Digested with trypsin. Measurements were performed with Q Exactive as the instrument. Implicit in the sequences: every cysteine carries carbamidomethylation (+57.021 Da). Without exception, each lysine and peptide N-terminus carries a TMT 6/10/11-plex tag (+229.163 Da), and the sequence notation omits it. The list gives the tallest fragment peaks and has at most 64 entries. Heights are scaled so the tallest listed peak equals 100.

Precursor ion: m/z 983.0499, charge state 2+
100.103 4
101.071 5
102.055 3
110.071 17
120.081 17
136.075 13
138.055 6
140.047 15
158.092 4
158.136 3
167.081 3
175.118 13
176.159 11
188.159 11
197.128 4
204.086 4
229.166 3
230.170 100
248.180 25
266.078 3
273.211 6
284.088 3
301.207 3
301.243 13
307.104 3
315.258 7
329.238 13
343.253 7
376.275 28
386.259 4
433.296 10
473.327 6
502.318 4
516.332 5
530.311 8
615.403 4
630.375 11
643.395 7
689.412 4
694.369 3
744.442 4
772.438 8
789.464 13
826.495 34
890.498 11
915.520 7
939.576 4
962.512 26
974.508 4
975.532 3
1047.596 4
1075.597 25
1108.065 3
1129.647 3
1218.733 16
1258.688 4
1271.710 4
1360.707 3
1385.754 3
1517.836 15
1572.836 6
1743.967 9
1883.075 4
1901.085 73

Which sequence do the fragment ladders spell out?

Precursor m/z 983.0499, charge 2+, neutral mass 1964.085 Da.

We read the y series from the C-terminus, starting from water plus a proton (19.018):
y1 376.275: +357.257 = K(+229.16)
y2 433.296: +57.021 = G
y4 694.369: +261.073 = maybe C(+57.02) + T, or M(+15.99) + N; order not shown
y6 890.498: +196.129 = maybe P + V; order not shown
MH+ minus the last y ion: 1074.59 = a gap, left open

b ladder as read from the N-terminus, with a proton (1.007) as the base:
b1 329.238: +328.231 = V with the terminal +229.16
b2 386.259: +57.021 = G
b4 530.311: +144.052 = maybe G + S; order not shown
b5 643.395: +113.084 = L/I
b6 772.438: +129.043 = E
b7 962.512: +190.074 = W(+3.99)
b8 1075.597: +113.085 = L/I
b10 1271.710: +196.113 = maybe P + V; order not shown
b11 1385.754: +114.044 = N
Going from the last b ion to the whole peptide (MH+ minus water): 561.33 = a gap, left open

Joining the ladders at b 1385.754 and y 433.296: 147.05 = M(+15.99)

Result: VG[gap 144.052]LEW[Trp->Kynurenin]L[gap 196.113]NM[Oxidation]GK, incomplete where a mass is shown. L stands for leucine or isoleucine, which have the same mass.

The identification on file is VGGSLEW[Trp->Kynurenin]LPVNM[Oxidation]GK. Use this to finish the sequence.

144.052 Da is GS, whose residues add up to 144.053.
196.113 Da is PV, whose residues add up to 196.121.
Peptide mass: 1964.081 Da (calculated).

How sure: high
Peaks accounted for:
376.28  y1
433.30  y2
694.37  y4
890.50  y6
329.24  b1
386.26  b2
530.31  b4
643.40  b5
772.44  b6
962.51  b7
1075.60  b8
1271.71  b10
1385.75  b11
516.33  y3-CH4SO
630.38  y4-CH4SO
826.50  y6-CH4SO
939.58  y7-CH4SO
1129.65  y8-CH4SO
1258.69  y9-CH4SO
301.24  a1
502.32  a4
615.40  a5
744.44  a6
1047.60  a8
102.06  imm E
230.17  intact tag